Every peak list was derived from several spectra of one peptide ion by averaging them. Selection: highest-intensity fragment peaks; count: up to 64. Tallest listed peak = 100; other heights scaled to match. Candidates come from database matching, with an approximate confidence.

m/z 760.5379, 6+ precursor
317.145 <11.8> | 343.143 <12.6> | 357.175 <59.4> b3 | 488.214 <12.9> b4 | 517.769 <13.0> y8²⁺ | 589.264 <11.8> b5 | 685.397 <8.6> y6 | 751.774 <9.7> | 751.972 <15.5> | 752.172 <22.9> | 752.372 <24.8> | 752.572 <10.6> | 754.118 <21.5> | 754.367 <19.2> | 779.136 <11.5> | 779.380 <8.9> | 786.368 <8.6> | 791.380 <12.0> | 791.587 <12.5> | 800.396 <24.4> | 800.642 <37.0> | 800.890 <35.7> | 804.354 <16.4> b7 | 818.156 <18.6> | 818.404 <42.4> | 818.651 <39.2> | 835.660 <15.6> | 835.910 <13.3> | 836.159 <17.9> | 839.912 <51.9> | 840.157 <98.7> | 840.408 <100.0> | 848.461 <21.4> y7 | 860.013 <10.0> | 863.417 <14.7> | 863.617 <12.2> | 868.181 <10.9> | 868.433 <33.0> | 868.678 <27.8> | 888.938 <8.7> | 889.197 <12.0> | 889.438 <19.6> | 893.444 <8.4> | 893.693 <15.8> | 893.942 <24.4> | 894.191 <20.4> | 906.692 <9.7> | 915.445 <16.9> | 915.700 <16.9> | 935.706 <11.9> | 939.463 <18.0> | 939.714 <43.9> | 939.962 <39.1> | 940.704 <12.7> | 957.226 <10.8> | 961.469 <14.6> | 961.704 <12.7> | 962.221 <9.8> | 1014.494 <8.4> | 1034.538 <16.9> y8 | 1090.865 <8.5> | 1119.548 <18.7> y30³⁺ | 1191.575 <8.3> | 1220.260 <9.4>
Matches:
#1 DIQMTQSPSTLSASVGDRVTITC(+57.02)SASSRVGYMHWYQQKPGK (60%)

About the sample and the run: Dissociation method: HCD.